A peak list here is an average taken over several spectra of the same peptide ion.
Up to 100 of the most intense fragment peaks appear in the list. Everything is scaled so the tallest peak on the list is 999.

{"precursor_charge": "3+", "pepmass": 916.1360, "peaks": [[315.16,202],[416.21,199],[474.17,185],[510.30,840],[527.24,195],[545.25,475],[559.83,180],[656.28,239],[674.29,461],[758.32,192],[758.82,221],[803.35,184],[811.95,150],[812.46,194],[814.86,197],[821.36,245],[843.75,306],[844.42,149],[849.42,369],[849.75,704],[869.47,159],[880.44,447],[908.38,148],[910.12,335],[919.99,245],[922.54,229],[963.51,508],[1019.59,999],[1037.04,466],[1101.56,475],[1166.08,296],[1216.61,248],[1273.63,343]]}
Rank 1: TVNTEEFSTDYEVIVPPHTVITVR [very strong]
Mods: none
Molecular formula: C123H192N30O41
Intensity explained: 86%
Order taken from the database: T1-V2, Y11-I14, P17-R24
Peak assignments: 315.16 b3, 416.21 b4, 474.17 NTEE internal, 510.30 y9^2, 527.24 b5-H2O, 545.25 b5, 559.83 y10^2, 656.28 b6-H2O, 674.29 b6, 803.35 b7-H2O, 811.95 y14^2, 812.46 y14^2 isotope, 821.36 b7, 849.42 y22^3, 849.75 y22^3 isotope, 869.47 y15^2, 908.38 b8, 910.12 prec-H2O^3, 919.99 y16^2, 922.54 y8, 963.51 y17^2, 1019.59 y9, 1037.04 y18^2, 1101.56 y19^2, 1166.08 y20^2, 1216.61 y21^2, 1273.63 y22^2

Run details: Species: Zea mays. Ion dissociation was performed by CID.